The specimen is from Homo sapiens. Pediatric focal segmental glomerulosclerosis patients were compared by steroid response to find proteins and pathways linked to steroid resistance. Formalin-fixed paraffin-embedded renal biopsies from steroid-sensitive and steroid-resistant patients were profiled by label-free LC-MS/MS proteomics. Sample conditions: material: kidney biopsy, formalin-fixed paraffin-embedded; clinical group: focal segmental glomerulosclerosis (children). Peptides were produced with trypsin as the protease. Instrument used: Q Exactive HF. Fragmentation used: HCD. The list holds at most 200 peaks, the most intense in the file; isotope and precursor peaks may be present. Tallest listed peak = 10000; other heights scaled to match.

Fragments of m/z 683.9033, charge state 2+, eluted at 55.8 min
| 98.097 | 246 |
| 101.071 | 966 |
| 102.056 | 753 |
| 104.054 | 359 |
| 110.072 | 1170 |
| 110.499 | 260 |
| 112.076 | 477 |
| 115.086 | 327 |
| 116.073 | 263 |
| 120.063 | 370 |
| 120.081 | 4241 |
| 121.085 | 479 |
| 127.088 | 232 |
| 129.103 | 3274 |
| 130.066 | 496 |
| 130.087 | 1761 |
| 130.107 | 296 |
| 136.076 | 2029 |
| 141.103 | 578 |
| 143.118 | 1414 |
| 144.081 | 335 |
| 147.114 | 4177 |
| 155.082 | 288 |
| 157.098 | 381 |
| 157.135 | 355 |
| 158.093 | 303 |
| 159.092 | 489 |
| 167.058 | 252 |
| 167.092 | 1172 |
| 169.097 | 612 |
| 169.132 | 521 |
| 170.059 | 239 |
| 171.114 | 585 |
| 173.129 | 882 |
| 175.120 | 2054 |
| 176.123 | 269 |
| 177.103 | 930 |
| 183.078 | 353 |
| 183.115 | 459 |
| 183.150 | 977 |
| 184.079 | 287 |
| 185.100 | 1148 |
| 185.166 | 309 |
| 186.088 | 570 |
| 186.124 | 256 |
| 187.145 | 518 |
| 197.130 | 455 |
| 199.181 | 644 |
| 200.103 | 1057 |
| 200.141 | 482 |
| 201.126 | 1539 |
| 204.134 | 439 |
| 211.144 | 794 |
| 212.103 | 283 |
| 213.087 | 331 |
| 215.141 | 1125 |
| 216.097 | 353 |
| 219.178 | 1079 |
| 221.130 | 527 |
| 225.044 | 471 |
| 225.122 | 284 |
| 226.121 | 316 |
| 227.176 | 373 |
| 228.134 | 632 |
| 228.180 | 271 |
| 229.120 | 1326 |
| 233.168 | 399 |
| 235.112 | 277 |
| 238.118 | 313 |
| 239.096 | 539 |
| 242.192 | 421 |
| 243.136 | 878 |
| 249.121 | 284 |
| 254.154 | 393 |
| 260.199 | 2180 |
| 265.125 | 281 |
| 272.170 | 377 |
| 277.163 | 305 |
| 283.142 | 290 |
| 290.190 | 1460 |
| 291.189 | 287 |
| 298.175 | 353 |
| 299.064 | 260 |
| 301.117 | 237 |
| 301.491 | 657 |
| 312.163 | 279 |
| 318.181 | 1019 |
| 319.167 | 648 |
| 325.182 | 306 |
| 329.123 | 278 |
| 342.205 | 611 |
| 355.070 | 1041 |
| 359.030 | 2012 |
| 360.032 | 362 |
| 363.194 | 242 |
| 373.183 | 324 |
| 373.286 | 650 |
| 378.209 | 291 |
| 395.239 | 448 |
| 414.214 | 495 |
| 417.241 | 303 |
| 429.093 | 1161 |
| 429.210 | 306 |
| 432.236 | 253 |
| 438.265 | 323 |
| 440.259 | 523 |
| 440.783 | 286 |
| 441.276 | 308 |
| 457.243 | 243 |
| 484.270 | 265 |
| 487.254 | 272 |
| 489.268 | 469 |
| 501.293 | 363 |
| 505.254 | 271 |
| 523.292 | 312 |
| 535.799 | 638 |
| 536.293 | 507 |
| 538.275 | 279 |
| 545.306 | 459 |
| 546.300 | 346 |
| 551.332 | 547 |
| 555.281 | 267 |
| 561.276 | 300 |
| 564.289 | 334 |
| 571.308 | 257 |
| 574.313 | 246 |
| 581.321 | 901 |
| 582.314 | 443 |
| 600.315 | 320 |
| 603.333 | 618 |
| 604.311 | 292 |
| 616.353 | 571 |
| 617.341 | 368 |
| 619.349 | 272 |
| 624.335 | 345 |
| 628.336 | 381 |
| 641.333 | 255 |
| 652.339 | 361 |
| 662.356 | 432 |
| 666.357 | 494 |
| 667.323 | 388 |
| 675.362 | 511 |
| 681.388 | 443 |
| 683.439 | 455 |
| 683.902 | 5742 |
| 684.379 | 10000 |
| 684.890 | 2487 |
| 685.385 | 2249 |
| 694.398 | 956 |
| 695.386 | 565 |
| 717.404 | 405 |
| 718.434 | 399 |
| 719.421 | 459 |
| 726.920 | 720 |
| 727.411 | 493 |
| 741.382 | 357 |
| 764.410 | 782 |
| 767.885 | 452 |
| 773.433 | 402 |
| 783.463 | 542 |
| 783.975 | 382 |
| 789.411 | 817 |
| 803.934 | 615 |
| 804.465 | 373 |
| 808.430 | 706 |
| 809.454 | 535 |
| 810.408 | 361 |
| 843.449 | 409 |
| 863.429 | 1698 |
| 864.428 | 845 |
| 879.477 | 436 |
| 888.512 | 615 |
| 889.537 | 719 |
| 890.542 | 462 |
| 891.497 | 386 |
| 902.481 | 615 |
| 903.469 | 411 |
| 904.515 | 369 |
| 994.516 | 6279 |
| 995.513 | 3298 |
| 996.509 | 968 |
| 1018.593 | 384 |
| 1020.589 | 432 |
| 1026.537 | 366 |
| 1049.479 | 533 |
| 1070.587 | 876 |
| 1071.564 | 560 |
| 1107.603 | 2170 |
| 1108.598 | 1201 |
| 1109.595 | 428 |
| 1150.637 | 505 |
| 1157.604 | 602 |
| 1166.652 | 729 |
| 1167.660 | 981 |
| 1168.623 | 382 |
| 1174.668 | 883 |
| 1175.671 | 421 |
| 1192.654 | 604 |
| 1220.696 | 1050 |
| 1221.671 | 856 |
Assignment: (fo)-RPIWINADILK
Est. probability: 75%
Measured neutral mass: 1365.792 Da
Peak labels: y1-18 = 129.103 | y1-17 = 130.087 | y1-18 iso1 = 130.107 | y1 = 147.114 | immonium W = 159.092 | b1 = 185.100 | y2 = 260.199 | int(NAD) = 301.117 | int(DIL) = 342.205 | y3 = 373.286 | b3-17 = 378.209 | b3 = 395.239 | int(WIN) = 414.214 | b9-18(2+) = 545.306 | b4-17 = 564.289 | b4 = 581.321 | parent(2+) = 683.902 | b5 = 694.398 | b7 = 879.477 | b8 = 994.516 | b8 iso1 = 995.513 | b8 iso2 = 996.509 | b9 = 1107.603 | b9 iso1 = 1108.598 | b9 iso2 = 1109.595 | b10 = 1220.696